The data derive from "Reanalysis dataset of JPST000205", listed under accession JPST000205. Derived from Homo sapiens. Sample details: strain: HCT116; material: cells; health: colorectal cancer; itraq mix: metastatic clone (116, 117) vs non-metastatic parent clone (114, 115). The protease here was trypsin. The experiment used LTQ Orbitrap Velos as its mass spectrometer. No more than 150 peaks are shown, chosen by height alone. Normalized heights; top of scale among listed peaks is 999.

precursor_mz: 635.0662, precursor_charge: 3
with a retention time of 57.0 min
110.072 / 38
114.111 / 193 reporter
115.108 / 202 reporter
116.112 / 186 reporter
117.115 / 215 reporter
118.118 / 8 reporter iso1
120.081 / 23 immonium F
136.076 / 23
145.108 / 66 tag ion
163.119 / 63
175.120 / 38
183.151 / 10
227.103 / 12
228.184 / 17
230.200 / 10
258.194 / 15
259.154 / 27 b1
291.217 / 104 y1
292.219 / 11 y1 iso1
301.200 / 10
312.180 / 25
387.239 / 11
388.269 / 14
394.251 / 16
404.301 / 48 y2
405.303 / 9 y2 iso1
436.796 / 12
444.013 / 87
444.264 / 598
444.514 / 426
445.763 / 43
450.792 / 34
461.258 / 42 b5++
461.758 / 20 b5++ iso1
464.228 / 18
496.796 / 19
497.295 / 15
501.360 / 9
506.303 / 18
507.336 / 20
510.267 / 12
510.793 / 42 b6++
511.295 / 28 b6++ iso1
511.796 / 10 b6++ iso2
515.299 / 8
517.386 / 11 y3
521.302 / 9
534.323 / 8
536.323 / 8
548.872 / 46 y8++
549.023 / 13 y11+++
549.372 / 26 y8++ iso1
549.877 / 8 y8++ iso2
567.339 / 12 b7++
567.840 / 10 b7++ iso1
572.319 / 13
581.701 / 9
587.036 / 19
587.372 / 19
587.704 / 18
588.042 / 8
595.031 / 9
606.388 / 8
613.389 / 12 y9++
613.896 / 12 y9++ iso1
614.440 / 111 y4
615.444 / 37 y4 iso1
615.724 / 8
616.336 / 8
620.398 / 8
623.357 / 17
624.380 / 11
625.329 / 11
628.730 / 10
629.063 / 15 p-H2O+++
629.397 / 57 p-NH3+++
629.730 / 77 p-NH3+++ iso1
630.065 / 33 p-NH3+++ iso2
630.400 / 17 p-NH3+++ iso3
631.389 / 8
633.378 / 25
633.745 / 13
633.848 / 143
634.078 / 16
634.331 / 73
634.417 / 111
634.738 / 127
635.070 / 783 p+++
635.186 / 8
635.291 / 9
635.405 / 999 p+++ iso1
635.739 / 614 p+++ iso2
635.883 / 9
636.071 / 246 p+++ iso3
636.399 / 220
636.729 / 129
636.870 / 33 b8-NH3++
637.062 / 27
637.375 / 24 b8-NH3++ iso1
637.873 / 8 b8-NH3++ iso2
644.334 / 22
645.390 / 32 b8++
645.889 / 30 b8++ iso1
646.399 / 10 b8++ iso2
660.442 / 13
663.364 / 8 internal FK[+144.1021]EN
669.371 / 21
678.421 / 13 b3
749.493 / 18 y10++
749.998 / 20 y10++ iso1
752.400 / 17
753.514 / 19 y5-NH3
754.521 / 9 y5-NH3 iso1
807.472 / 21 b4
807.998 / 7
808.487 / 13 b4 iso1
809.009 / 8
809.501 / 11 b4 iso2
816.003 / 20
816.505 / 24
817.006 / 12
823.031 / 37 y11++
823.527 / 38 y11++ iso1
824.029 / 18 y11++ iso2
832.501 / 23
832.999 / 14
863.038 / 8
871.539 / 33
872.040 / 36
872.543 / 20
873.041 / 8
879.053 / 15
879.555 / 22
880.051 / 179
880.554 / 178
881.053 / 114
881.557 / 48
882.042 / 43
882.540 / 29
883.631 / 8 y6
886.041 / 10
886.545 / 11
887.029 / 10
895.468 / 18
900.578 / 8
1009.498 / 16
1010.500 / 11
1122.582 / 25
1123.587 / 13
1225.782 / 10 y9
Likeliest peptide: [+144.1021]-NFK[+144.1021]ENVIRPILK[+144.1021], confident
Modified residues: an iTRAQ 4-plex tag on the N-terminus, an iTRAQ 4-plex tag on K3 and an iTRAQ 4-plex tag on K12; Elemental formula: C80[13C]9H151N22[15N]3O20; Monoisotopic mass: 1902.1780 Da; Mass error: -0.7 ppm; Share of listed intensity explained: 56%; Bond coverage: 11 of 11; Taxon: Homo sapiens; Observed mass: 1902.177 Da; Order not fixed by the main ion series: none